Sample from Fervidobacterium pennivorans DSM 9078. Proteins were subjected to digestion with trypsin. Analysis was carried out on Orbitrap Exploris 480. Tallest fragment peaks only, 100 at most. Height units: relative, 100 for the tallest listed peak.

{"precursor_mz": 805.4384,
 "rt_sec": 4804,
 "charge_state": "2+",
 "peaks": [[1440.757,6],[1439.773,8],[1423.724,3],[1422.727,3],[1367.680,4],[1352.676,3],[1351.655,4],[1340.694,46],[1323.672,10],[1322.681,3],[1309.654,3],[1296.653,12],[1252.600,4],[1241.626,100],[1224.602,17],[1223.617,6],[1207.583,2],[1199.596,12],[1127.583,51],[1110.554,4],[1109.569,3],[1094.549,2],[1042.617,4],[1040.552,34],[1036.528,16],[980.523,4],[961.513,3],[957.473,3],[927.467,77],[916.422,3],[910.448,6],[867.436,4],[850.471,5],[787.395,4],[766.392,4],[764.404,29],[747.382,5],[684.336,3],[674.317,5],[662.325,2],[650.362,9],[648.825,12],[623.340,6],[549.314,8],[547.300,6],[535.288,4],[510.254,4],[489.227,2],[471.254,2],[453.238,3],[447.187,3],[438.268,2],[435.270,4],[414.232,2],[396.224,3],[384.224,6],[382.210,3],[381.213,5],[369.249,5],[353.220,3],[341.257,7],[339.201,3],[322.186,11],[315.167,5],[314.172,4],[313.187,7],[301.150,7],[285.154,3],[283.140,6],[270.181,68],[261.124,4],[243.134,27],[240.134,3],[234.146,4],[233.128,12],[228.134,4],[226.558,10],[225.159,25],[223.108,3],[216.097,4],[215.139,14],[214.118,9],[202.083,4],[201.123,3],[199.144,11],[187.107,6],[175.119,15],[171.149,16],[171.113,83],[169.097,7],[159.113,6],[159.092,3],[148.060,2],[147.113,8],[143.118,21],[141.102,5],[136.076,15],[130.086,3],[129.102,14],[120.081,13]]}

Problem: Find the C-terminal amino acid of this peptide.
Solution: The residue is arginine (R).

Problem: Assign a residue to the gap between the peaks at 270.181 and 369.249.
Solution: The gap equals 99.068 and corresponds to valine (V), which has a residue mass of 99.068.

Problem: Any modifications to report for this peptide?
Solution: No, nothing to report.

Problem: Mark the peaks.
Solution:
175.119 → y1 +R
322.186 → y2 +F
435.270 → y3 +I
549.314 → y4 +N
650.362 → y5 +T
764.404 → y6 +N
927.467 → y7 +Y
1040.552 → y8 +L
1127.583 → y9 +S
1241.626 → y10 +N
1340.694 → y11 +V
1439.773 → y12 +V
171.113 → b2 +VA
270.181 → b3 +V
369.249 → b4 +V
747.382 → y6-NH3
910.448 → y7-NH3
1109.569 → y9-H2O
1110.554 → y9-NH3
1223.617 → y10-H2O
1224.602 → y10-NH3
1322.681 → y11-H2O
1323.672 → y11-NH3
1422.727 → y12-NH3
143.118 → a2
341.257 → a4
171.149 → int(VV-CO)
199.144 → int(VV)
201.123 → int(SL)
202.083 → int(NS)
214.118 → int(VN)
216.097 → int(NT)
228.134 → int(NI)
283.140 → int(VNS-H2O)
301.150 → int(VNS)
313.187 → int(VVN)
315.167 → int(NSL)
384.224 → int(AVVN)
414.232 → int(VNSL)
120.081 → imm. F
136.076 → imm. Y
1423.724 → y12-NH3 M+1

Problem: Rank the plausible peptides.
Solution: VAVVNSLYNTNIFR
Probability: 0.99
Likely interfering peptide: LEAPYGENILEFSK (2+), giving y1 147.113, y2 234.146, b2 243.134, b3 314.172, y3 381.213, y4 510.254, y5 623.340, y7 850.471, y9 1036.528, y10 1199.596, y11 1296.653, y12 1367.680